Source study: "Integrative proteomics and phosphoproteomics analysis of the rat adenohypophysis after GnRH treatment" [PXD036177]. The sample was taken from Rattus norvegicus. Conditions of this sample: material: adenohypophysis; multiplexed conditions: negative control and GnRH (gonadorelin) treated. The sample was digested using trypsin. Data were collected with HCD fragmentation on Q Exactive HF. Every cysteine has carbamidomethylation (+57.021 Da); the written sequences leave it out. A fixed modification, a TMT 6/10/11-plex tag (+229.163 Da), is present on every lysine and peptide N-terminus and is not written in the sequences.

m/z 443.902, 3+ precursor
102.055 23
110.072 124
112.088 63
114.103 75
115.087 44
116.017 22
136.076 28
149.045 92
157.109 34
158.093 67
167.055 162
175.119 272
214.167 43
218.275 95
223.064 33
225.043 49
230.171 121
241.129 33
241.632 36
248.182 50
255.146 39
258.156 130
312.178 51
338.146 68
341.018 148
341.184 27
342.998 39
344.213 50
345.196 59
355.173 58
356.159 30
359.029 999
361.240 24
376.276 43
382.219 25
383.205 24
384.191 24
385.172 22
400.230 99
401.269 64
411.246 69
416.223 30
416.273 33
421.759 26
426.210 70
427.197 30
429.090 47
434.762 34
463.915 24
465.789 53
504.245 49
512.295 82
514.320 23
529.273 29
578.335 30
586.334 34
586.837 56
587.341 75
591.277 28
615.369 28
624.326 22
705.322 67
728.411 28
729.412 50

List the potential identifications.
- NCSNLTVHR	very high, 99%

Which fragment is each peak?
mz,ion
175.119,y1
110.072,immonium H
230.171,tag ion
512.295,y4
411.246,y3
705.322,b4
158.093,y1-NH3
112.088,immonium R-NH3
312.178,y2
344.213,b1
504.245,b2
157.109,y1-H2O
591.277,b3

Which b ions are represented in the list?
b1, b2, b3 and b4.

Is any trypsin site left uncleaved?
None were missed.

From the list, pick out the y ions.
y1, y2, y3 and y4.